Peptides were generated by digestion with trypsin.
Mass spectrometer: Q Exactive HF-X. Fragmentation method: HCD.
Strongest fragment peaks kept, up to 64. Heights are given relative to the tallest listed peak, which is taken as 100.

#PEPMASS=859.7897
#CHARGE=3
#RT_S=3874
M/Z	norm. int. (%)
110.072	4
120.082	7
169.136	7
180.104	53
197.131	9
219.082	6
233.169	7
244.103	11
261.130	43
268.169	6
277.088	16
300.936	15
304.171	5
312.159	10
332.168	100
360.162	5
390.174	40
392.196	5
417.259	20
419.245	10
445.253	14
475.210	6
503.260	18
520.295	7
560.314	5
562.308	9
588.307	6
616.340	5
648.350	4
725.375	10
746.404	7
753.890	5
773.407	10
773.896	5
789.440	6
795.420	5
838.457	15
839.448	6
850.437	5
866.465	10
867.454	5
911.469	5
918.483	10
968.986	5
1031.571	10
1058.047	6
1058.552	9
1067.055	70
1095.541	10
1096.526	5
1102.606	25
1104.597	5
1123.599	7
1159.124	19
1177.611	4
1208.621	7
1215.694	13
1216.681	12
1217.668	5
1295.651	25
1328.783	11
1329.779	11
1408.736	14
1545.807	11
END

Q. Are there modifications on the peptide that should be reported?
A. Yes, the following: oxidation on M2.

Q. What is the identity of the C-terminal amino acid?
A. The residue is arginine (R).

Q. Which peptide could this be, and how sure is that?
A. {"LM[+15.9949]ALPVDYLHLSLNDAFQTPFR": "confident"}

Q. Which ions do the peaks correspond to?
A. 332.168 (b3+), 1067.055 (y18++), 261.130 (b2+), 1295.651 (y11+), 417.259 (a4+), 1159.124 (y20++), 503.260 (y4-NH3+), 838.457 (parent-CH4SO+++), 445.253 (b4+), 1408.736 (y12+), 1545.807 (y13+), 725.375 (internal PVDYLH), 419.245 (y3+), 1095.541 (y9+), 866.465 (y7+), 773.407 (y13++), 312.159 (internal PVD), 197.131 (b2-CH4SO+), 1058.552 (y18-NH3++), 1208.621 (y10+), 1123.599 (y19++), 520.295 (y4+), 120.082 (Imm-F), 219.082 (internal M[+15.9949]A), 588.307 (internal PVDYL), 268.169 (b3-CH4SO+), 1058.047 (y18-H2O++), 968.986 (y16++), 911.469 (y15++), 795.420 (y6+), 304.171 (a3+), 648.350 (y5+), 110.072 (Imm-H)

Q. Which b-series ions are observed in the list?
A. b2, b3 and b4.